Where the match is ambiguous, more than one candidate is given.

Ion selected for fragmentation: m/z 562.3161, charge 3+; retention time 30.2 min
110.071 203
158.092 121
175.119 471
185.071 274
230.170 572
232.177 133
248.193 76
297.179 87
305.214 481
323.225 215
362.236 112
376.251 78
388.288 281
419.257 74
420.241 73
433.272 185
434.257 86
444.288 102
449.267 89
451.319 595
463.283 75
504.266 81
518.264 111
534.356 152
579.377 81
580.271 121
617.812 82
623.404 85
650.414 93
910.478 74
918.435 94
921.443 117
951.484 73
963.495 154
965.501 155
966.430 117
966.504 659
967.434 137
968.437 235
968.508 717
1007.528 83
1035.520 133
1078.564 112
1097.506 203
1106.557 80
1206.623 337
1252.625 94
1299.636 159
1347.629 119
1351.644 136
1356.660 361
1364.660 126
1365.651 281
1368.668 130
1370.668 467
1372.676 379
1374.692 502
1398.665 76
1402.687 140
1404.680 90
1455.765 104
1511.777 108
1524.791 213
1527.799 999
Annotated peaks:
y1 +K[+304.2071]: 451.32
y2 +Q: 579.38
y3 +A: 650.41
b6: 1035.52
b6++: 518.26
b7 +A: 1106.56
b8++ +Q: 617.81
a6: 1007.53
a7: 1078.56
tag ion: 305.21
Peptide: [+304.2071]-RC[+57.0215]PTSEAQK[+304.2071]
Confidence in the match: 85%
PTMs: a TMTpro tag on the N-terminus, carbamidomethylation on C2 and a TMTpro tag on K9 | Chemical formula: C58[13C]14H123N17[15N]4O22S | Theoretical neutral mass: 1683.9223 Da | Precursor error: +2.5 ppm | Matched intensity: 14% | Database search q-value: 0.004 | Taxon: Mus musculus

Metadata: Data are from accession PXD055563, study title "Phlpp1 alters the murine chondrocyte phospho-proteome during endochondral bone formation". The sample originates from Mus musculus. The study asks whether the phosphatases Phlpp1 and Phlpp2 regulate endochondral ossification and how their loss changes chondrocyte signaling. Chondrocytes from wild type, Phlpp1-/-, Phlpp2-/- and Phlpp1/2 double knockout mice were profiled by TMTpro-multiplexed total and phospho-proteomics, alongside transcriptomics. Experimental condition: material: chondrocytes; extract: total protein (unenriched); fraction: 03. enzyme=trypsin. MS/MS acquired on Orbitrap Fusion Lumos.